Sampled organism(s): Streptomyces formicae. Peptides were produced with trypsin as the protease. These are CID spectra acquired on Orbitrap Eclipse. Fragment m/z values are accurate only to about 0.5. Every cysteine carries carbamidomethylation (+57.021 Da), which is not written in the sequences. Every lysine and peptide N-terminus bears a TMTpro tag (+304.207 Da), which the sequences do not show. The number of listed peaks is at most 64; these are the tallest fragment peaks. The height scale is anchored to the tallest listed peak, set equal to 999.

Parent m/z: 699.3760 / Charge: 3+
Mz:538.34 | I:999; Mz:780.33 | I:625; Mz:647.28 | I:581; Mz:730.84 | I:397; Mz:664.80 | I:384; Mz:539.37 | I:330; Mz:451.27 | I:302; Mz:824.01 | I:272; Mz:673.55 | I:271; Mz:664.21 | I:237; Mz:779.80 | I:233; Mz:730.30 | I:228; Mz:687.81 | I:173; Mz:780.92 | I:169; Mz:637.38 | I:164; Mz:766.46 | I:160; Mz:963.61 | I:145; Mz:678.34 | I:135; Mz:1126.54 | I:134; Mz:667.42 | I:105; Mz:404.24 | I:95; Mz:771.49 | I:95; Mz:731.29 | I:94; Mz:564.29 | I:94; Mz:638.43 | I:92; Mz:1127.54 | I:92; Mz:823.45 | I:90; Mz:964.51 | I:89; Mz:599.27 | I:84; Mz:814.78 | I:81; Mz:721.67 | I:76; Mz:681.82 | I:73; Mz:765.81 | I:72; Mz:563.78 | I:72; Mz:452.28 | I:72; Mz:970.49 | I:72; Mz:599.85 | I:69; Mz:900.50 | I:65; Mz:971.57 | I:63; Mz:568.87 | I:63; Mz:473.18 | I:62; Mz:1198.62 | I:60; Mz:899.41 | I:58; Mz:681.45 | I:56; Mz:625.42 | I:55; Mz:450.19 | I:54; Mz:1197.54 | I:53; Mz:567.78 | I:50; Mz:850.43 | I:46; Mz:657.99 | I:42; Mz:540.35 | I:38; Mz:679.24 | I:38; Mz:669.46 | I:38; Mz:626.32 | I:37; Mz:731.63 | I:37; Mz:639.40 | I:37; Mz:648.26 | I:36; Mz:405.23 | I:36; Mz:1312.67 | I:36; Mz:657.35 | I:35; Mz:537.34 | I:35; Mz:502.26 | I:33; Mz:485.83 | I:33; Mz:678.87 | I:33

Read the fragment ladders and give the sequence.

Precursor record: m/z 699.3760 | charge 3+ | neutral mass 2095.106 Da.

y ladder, read from the C-terminal end, beginning with water plus a proton (19.018):
y1 451.27: +432.25 = K(+304.21)
y2 538.34: +87.07 = S
y3 637.38: +99.04 = V
y5 899.41: +262.03 = possibly D + F, or D + M(+15.99), or M + M, or V + Y (order not shown)
y6 970.49: +71.08 = A
Step from the final y ion to the whole peptide (MH+): 1125.62 = residues left unassigned

b series, N-terminal end first, starting from the mass of a proton (1.007):
b1 404.24: +403.23 = V with the terminal +304.21
b(n) 850.43: +446.19 = residues left unassigned
b(n) 963.61: +113.18 = L/I
b(n) 1126.54: +162.93 = Y
b(n) 1197.54: +71.00 = A
b(n) 1312.67: +115.13 = D

From b 1312.67, y 637.38 and the neutral mass: 147.07 = a gap consistent with F, or M(+15.99)

Reading, N- to C-terminus: V(446.19 Da)LYAD(147.07 Da)VSK (unresolved stretches are given as masses). L stands for leucine or isoleucine, which have the same mass.

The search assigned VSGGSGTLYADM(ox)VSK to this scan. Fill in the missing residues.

446.19: SGGSGT, 446.176 by calculation
147.07: M(ox), 147.035 by calculation
The peptide's calculated mass is 2095.112 Da.

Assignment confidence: 0.99
Fragment ions: 451.27 -> y1+ | 538.34 -> y2+ | 637.38 -> y3+ | 899.41 -> y5+ | 450.19 -> y5++ | 970.49 -> y6+ | 485.83 -> y6++ | 404.24 -> b1+ | 850.43 -> b7+ | 963.61 -> b8+ | 1126.54 -> b9+ | 564.29 -> b9++ | 1197.54 -> b10+ | 599.27 -> b10++ | 1312.67 -> b11+ | 730.84 -> b12++ | 780.33 -> b13++ | 823.45 -> b14++ | 765.81 -> y12-H2O++ | 405.23 -> b1+ iso1 | 452.28 -> y1+ iso1 | 539.37 -> y2+ iso1 | 964.51 -> b8+ iso1 | 1127.54 -> b9+ iso1